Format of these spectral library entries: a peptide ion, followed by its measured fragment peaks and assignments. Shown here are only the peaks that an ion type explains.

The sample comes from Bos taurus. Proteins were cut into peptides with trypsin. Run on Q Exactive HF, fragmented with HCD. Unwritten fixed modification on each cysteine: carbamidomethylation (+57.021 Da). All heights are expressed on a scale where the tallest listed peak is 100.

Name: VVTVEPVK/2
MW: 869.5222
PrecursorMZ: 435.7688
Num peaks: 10
147.1134 19 y1
171.1493 69 a2
199.1443 22 b2
343.2337 42 y3
377.2269 8 y7-H2O^2
454.2677 12 y4-H2O
472.2732 8 y4
571.3482 5 y5
672.3923 100 y6
771.4615 13 y7
Confidence: confident, 99%

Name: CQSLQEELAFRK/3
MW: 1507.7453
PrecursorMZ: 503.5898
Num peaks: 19
147.1129 45 y1
272.0705 20 b2-NH3
289.0969 24 b2
376.1301 23 b3
438.2366 16 y7-NH3^2
450.2814 35 y3
471.2022 32 b4-H2O
489.2189 17 b4
501.7733 27 y8-H2O^2
521.3196 100 y4
567.3224 17 y9^2
610.8365 33 y10^2
617.2812 20 b5
634.4034 74 y5
666.3532 39 y11-NH3^2
745.4427 17 y6-H2O
763.4409 33 y6
892.4999 84 y7
1020.5519 19 y8
Confidence: confident, 99%